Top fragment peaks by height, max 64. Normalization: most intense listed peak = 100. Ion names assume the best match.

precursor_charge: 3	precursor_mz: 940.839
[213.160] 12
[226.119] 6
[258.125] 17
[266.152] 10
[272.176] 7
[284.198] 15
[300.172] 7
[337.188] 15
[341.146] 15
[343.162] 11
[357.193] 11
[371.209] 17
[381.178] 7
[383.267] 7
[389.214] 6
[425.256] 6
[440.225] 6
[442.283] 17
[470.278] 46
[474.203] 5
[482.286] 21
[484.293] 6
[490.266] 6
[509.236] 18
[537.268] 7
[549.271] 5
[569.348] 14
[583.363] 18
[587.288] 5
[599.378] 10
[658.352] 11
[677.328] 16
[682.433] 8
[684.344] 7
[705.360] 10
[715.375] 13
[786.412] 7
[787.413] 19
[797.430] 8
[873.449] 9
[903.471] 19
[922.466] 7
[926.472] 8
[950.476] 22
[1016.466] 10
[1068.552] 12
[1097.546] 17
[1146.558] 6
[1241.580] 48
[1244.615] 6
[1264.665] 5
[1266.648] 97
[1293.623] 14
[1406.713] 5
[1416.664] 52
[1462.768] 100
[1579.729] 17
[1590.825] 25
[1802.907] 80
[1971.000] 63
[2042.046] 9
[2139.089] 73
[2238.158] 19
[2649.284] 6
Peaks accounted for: [(213.160, "b(2)"), (226.119, "int(GAP)"), (258.125, "int(AW)"), (266.152, "int(PAP)"), (272.176, "int(WI-CO)"), (284.198, "b(3)"), (300.172, "int(WI)"), (337.188, "int(PAPA)"), (341.146, "int(APDG)"), (357.193, "int(VAW)"), (371.209, "int(AWI)"), (381.178, "int(PAPD)"), (442.283, "a(4)"), (470.278, "b(4)"), (482.286, "y(4)"), (509.236, "int(PAPDGA)"), (537.268, "int(PDGAPV)"), (549.271, "int(PAPAPD)"), (583.363, "b(5)"), (682.433, "b(6)"), (684.344, "y(6)"), (797.430, "y(7)"), (926.472, "y(8)"), (1068.552, "y(10)"), (1266.648, "y(12)"), (1462.768, "y(14)"), (1590.825, "y(16)"), (1802.907, "y(18)"), (1971.000, "y(20)"), (2042.046, "y(21)"), (2139.089, "y(22)"), (2238.158, "y(23)")]
Top candidate: IVAWIVPAPAPDGAPVPTAAELSDHVAR, secure, 99%
Chemical formula: C129H202N34O37
Backbone bonds with an ion: 16 of 27
Protein: Long-chain-fatty-acid--CoA ligase (lcfB7, A0ABY3ZCG6)
Position in protein: 425-452
Precursor neutral mass: 2819.495 Da
Order not shown by the fragments: I1-V2, P9-A10, P11-D12, G13-A14, P15-V16, P17-T18, S23-D24, H25-R28

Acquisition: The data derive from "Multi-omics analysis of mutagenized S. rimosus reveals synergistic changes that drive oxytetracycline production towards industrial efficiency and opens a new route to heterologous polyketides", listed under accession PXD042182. organism=Streptomyces rimosus subsp. rimosus. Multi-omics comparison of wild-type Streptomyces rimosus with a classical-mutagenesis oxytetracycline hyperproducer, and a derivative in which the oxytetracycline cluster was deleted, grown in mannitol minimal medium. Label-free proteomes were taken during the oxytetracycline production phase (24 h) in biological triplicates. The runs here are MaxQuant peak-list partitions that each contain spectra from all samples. Sample details: material: cells. The digesting enzyme was trypsin. Spectrometer: Q Exactive HF. Fragment m/z values are singly charged equivalents where a charge could be assigned, and as recorded otherwise.